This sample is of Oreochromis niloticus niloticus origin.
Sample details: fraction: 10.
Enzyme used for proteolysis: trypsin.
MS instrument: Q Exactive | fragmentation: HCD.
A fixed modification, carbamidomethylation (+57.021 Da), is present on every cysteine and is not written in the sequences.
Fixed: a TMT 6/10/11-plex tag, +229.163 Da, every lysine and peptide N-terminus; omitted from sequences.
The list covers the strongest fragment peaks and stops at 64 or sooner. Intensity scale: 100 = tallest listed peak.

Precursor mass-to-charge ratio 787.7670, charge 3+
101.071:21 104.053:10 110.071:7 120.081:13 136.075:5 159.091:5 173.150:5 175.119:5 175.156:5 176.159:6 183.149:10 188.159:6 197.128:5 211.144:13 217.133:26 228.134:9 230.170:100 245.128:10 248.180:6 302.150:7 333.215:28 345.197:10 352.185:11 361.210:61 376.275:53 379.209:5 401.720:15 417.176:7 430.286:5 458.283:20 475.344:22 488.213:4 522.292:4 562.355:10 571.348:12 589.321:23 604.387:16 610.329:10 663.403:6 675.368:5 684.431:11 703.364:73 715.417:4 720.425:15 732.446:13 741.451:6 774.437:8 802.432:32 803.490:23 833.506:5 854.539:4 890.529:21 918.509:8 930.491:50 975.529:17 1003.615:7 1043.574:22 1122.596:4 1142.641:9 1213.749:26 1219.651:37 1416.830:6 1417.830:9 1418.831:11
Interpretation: DIMNVQLVPFGN(deam)AQEVK
Probability: 0.99
Modifications: deamidation on N12 | Formula: C100[13C]8H175N23[15N]2O31S | Intensity explained: 64% | Backbone bonds with an ion: 15 of 16 | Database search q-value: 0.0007 | Taxon: Oreochromis niloticus | Residues whose order the peaks leave open: N12-A13
Fragment matches:
cleaved tag 230.17
b(4) 703.36
y(1) 376.28
b(6) 930.49
y(9) 1219.65
b(5) 802.43
internal-PF-28 217.13
b(3) 589.32
y(2) 475.34
b(7) 1043.57
immonium Q 101.07
b(2) 458.28
y(7) 975.53
y(3) 604.39
y(4) 732.45
immonium F 120.08
immonium M 104.05
internal-PF 245.13
y(9)^2+ 610.33
b(1) 345.20
internal-VQ 228.13
b(8) 1142.64
y(6) 918.51
a(5) 774.44
internal-PFG 302.15
internal-PFGN(deam) 417.18
a(4) 675.37
a(2) 430.29
internal-VP 197.13
y(8) 1122.60
y(4)-17 715.42
internal-PFGN(deam)A 488.21